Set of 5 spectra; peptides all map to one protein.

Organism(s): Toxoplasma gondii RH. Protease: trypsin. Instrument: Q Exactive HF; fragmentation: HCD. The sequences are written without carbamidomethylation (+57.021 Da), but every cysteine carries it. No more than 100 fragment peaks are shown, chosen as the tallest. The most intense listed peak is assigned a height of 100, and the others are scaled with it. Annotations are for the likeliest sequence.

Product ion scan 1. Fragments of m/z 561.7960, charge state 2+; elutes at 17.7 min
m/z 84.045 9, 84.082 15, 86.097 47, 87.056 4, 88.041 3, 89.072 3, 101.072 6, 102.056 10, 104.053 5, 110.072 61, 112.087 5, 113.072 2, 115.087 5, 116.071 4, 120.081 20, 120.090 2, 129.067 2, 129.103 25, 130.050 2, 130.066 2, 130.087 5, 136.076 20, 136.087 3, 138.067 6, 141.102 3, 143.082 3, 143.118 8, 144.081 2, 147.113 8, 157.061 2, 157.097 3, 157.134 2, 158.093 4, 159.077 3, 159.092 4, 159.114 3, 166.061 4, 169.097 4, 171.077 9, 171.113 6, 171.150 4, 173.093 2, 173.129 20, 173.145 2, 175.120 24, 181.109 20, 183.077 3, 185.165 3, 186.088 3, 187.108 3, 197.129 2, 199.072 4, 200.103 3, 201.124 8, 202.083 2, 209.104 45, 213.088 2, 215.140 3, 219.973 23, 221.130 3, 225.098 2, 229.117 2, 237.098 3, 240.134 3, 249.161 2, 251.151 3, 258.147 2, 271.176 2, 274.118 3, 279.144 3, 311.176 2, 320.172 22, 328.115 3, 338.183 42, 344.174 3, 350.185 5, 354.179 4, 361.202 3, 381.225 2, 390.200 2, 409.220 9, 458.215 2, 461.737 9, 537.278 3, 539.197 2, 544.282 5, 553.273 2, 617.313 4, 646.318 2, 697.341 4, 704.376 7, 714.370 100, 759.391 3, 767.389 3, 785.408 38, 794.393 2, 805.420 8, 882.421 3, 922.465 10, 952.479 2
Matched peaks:
mz,ion
86.097,imm. L/I
87.056,imm. N
110.072,imm. H
112.087,imm. R-NH3
115.087,int AA-CO
141.102,int AP-CO
143.082,int AA
158.093,y1-NH3
159.092,imm. W
169.097,int AP
173.129,a2
175.120,y1
181.109,int HA-CO
186.088,int AN
201.124,b2
209.104,int HA
240.134,int APA
251.151,int IH
320.172,b3-H2O
338.183,b3
344.174,y2-NH3
354.179,int PAAN
361.202,y2
381.225,a4
409.220,b4
458.215,y3-NH3
461.737,y8^2+
617.313,y5
697.341,y6-NH3
714.370,y6
785.408,y7
922.465,y8
Suggested sequence: SIHAPAANWR
Conf.: 99%
Could also be: nothing close

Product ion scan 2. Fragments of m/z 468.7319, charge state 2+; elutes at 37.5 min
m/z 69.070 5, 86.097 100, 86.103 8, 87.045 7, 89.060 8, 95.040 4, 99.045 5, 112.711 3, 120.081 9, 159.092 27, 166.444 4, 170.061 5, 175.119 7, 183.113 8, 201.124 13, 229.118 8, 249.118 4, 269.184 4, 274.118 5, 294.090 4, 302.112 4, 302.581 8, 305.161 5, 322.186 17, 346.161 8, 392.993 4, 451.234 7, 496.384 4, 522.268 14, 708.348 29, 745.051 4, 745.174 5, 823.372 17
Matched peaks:
mz,ion
86.097,imm. L/I
120.081,imm. F
159.092,imm. W
175.119,y1
201.124,a2
229.118,b2
274.118,int DW-CO
302.112,int DW
305.161,y2-NH3
322.186,y2
346.161,y5-NH3^2+
451.234,y3
522.268,y4
708.348,y5
823.372,y6
Suggested sequence: IDWAEFR
Conf.: 99%
Could also be: nothing close

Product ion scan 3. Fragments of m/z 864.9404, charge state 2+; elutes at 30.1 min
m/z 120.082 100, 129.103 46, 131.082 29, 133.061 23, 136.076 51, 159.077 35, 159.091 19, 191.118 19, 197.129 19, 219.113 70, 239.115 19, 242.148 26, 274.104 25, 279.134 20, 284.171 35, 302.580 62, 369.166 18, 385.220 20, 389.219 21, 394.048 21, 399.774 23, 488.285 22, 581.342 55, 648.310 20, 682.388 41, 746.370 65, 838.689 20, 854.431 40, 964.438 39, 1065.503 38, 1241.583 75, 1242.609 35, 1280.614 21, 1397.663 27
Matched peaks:
mz,ion
120.082,imm. F
129.103,y1-H2O
159.091,imm. W
191.118,a2
197.129,int PV
219.113,b2
239.115,int TH
242.148,int AIG
274.104,int GDT
284.171,y2
385.220,y3
389.219,b4
488.285,b5
581.342,y5
682.388,y6
854.431,y8
1241.583,y11
1397.663,y13
Suggested sequence: FAIGVSNWGDTPVTHK
Conf.: 99%
Could also be: nothing close

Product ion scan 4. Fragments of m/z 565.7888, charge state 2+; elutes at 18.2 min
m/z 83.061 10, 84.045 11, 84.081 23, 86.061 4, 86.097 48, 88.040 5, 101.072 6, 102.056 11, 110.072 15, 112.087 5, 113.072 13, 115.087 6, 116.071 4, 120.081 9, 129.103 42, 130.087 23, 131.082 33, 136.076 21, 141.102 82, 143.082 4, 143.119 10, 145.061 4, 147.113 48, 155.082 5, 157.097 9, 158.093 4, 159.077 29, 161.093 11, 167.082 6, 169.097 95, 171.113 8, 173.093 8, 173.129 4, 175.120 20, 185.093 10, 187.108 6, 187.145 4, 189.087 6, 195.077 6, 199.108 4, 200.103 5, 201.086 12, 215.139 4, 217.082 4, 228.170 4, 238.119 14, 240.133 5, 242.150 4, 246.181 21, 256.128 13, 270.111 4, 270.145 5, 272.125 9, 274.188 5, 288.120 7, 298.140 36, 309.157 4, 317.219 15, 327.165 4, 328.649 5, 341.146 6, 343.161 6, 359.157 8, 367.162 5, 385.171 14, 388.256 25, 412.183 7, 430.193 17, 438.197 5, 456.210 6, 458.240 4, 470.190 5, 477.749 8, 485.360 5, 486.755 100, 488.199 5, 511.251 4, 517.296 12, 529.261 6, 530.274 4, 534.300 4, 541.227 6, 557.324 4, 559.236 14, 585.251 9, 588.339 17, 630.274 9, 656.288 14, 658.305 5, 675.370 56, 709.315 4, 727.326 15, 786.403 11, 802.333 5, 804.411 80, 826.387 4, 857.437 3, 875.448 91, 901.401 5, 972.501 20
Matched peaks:
mz,ion
84.045,imm. E-H2O
84.081,imm. K-NH3
102.056,imm. E
115.087,int AA-CO
129.103,y1-H2O
130.087,y1-NH3
131.082,a2
141.102,int PA-CO
143.082,int AA
143.119,int AV-CO
147.113,y1
157.097,int SP-CO
159.077,b2
167.082,int SP-H2O
169.097,int PA
171.113,int AV
173.093,int AE-CO
185.093,int SP
189.087,int ES-CO
201.086,int AE
217.082,int ES
228.170,y2-H2O
238.119,b3-H2O
242.150,int AAV
246.181,y2
256.128,b3
270.111,int AES-H2O
272.125,int AEA
288.120,int AES
298.140,int PAE
309.157,b4-H2O
317.219,y3
327.165,b4
343.161,int AEAA
359.157,int AESA
385.171,int SPAE
388.256,y4
438.197,b5-H2O
456.210,b5
477.749,y10-H2O^2+
486.755,y10^2+
517.296,y5
530.274,y11^2+
585.251,int PAESAE
588.339,y6
675.370,y7
786.403,y8-H2O
804.411,y8
857.437,y9-H2O
875.448,y9
972.501,y10
Suggested sequence: ASPAESAEAAVK
Conf.: 99%
Could also be: nothing close

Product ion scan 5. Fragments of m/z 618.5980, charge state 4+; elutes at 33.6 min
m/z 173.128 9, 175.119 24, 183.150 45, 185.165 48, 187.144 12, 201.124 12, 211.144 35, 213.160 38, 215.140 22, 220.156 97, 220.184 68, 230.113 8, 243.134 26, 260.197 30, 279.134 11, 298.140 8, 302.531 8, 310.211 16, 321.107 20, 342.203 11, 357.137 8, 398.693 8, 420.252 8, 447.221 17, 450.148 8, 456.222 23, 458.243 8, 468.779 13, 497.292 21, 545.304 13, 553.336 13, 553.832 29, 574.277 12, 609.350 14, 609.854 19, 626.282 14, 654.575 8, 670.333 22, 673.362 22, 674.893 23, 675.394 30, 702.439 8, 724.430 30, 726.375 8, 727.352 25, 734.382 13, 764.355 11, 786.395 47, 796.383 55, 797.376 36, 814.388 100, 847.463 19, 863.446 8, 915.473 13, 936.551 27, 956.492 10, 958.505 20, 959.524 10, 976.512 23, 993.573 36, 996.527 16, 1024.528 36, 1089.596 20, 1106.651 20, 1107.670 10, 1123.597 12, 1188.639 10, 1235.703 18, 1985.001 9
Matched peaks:
mz,ion
173.128,int TV-CO
183.150,int PL-CO
185.165,int LV-CO
187.144,y3^2+
201.124,int TV
211.144,int PL
213.160,int LV
215.140,int IE-CO
243.134,int IE
260.197,y2
310.211,int PLV
342.203,int VIE
357.137,int PDGS
398.693,b8-H2O^2+
420.252,y7^2+
447.221,b9-H2O^2+
456.222,b9^2+
468.779,y8^2+
497.292,y9^2+
553.336,y15^3+
553.832,y10^2+
609.350,y11-H2O^2+
609.854,y11-H2O^2+ isotope
670.333,b6
674.893,y12^2+
675.394,y12^2+ isotope
702.439,y6
724.430,y13^2+
727.352,b7
786.395,a8
796.383,b8-H2O
814.388,b8
936.551,y8
993.573,y9
996.527,a10
1024.528,b10
1106.651,y10
1123.597,b11
1235.703,y11
Suggested sequence: GIMRPDGSPLVIELGPHETVLLK
Conf.: 99%
Could also be: nothing close

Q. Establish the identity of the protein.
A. Alpha-galactosidase (BN1205_058220, B9QIJ3).

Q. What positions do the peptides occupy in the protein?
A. SIHAPAANWR (234-243), FAIGVSNWGDTPVTHK (419-434), IDWAEFR (435-441), GIMRPDGSPLVIELGPHETVLLK (464-486), ASPAESAEAAVK (627-638).

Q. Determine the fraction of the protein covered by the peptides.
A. They account for 68 of the protein's 747 residues (9%).